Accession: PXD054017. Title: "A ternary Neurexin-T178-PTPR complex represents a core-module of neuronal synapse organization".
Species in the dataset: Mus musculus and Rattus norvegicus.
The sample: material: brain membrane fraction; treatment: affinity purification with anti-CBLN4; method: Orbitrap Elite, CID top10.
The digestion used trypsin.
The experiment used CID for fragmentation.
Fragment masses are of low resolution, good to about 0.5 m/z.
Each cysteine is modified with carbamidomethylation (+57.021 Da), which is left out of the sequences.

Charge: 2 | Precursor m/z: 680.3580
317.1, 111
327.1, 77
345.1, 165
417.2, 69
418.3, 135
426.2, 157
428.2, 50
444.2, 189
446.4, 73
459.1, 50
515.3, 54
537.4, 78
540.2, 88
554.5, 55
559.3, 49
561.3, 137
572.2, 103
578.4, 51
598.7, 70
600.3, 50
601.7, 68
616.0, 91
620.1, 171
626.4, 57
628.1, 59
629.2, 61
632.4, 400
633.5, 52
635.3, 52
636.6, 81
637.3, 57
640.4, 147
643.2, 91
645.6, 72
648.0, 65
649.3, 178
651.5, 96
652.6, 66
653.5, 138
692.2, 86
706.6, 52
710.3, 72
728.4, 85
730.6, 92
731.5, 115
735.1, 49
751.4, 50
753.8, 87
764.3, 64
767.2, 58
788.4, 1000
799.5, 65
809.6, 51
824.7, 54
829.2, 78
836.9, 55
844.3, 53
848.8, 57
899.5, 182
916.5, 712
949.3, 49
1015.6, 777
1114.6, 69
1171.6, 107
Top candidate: TSGVVQGVAS(+27.99)VAEK (prob. 0.90)
Modifications: formylation on S10; Molecular formula: C57H98N16O22; Monoisotopic mass: 1358.7042 Da; Matched intensity: 59%; Bond coverage: 9 of 13; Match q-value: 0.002; Taxon: Mus musculus; Measured neutral mass: 1358.701 Da; Stretches of unproven order: T1-S2, V11-K14
Annotation:
317.1: a4
327.1: b4-H2O
345.1: b4
426.2: b5-H2O
428.2: y4-H2O
444.2: b5
446.4: y4
561.3: y5
572.2: b6
632.4: y6
633.5: y6 M+1
710.3: b8-H2O
728.4: b8
731.5: y7
788.4: y8
799.5: b9
899.5: y9-NH3
916.5: y9
1015.6: y10
1114.6: y11
1171.6: y12